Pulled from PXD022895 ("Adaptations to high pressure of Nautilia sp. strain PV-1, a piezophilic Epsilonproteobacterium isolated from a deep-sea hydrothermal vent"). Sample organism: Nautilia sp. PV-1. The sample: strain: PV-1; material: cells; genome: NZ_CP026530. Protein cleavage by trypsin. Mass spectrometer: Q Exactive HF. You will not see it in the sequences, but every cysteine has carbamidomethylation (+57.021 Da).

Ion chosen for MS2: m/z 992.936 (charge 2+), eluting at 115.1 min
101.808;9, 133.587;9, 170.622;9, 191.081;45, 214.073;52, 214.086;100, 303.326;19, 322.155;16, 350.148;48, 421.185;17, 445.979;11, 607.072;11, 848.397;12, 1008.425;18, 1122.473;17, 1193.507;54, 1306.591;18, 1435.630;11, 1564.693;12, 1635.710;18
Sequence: YWAEELANCGDSELEAK, probability 99%
PTMs: only the fixed ones | Molecular formula: C85H125N21O32S | Theoretical neutral mass: 1983.8520 Da | Matched intensity: 45% | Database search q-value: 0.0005 | Protein: Isocitrate dehydrogenase [NADP] (NAMH_1235, B9L5J0) | Location: 665-681 | Precursor neutral mass: 1983.857 Da | Order not fixed by the main ion series: Y1-W2, G10-K17
Peaks accounted for: 322.155: a2 | 350.148: b2 | 421.185: b3 | 848.397: y8 | 1008.425: y9 | 1122.473: y10 | 1193.507: y11 | 1306.591: y12 | 1435.630: y13 | 1635.710: y15